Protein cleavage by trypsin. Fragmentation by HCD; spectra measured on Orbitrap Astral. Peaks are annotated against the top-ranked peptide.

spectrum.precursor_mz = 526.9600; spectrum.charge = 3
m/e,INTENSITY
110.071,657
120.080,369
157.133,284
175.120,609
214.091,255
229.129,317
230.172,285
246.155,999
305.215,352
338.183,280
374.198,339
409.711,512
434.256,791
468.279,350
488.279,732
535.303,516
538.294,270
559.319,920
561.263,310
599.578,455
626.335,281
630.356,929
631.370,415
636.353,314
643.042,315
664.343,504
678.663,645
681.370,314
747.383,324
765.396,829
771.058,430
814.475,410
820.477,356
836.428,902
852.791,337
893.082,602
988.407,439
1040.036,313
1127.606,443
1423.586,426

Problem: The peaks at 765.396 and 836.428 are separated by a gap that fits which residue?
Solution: Delta = 71.032; match: alanine (A) (residue mass 71.037).

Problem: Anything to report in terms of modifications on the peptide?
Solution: Yes. To be listed: a TMTpro tag on the N-terminus.

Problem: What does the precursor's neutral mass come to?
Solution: Neutral mass: 1577.858 Da; formula: (m/z − 1.00728) × 3.

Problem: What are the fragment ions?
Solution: 175.12 y1+, 246.16 y2+, 488.28 y4+, 559.32 y5+, 630.36 y6+, 814.48 y8+, 434.26 b1+, 535.30 b2+, 664.34 b3+, 765.40 b4+, 836.43 b5+, 229.13 y2-NH3+, 1127.61 y11-H2O+, 747.38 b4-H2O+, 636.35 a3+, 305.22 cleaved tag

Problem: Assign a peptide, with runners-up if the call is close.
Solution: (+304.21)-ETETALAALEAR
Confidence in the match: 99%
Alternative assignments: none close